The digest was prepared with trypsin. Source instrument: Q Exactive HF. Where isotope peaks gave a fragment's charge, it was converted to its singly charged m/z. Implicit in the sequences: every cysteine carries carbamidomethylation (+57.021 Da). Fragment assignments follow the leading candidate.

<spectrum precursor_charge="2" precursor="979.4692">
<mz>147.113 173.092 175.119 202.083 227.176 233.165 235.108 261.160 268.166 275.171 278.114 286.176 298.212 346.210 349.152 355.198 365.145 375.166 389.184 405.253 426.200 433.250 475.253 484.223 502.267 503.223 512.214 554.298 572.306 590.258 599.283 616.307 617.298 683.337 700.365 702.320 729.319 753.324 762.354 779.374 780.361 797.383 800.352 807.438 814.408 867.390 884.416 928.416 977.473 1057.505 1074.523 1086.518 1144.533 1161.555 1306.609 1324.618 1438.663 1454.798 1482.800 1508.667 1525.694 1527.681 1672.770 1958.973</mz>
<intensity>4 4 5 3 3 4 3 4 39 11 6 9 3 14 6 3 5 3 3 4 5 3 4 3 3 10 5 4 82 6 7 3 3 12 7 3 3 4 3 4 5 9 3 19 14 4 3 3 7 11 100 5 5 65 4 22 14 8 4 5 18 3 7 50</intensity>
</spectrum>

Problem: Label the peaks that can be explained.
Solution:
| m/z | ion |
|---|---|
| 147.113 | y1 |
| 275.171 | y3 |
| 346.210 | y4 |
| 475.253 | y5 |
| 572.306 | y6 |
| 700.365 | y7 |
| 814.408 | y8 |
| 977.473 | y9 |
| 1074.523 | y10 |
| 1161.555 | y11 |
| 1324.618 | y12 |
| 1438.663 | y13 |
| 1525.694 | y14 |
| 1672.770 | y15 |
| 173.092 | b2 |
| 286.176 | b3 |
| 433.250 | b4 |
| 797.383 | b7 |
| 884.416 | b8 |
| 1144.533 | b10 |
| 554.298 | y6-H2O |
| 683.337 | y7-NH3 |
| 1057.505 | y10-NH3 |
| 1306.609 | y12-H2O |
| 1508.667 | y14-NH3 |
| 268.166 | b3-H2O |
| 502.267 | b5-H2O |
| 616.307 | b6-H2O |
| 617.298 | b6-NH3 |
| 779.374 | b7-H2O |
| 780.361 | b7-NH3 |
| 867.390 | b8-NH3 |
| 405.253 | a4 |
| 202.083 | SN internal |
| 233.165 | IF-CO internal |
| 235.108 | FS internal |
| 261.160 | IF internal |
| 278.114 | NY internal |
| 349.152 | FSN internal |
| 365.145 | SNY internal |
| 375.166 | PYN internal |
| 426.200 | QPEA internal |
| 503.223 | PYNQ internal |
| 512.214 | FSNY internal |
| 729.319 | PYNQPE internal |

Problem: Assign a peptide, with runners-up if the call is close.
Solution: ATIFSNYSPYNQPEAGAK
Reliability: confident, 99%

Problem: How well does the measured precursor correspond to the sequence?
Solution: Calc. m/z 979.4682, error +1.1 ppm.

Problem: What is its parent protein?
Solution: Amine oxidase domain-containing protein (SMACR_02507, A0A8S8ZV60), residues 326 to 343.

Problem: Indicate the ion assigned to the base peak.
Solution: The signal at m/z 1074.523 corresponds to y10, namely the last 10 residues (PYNQPEAGAK), charge 1+.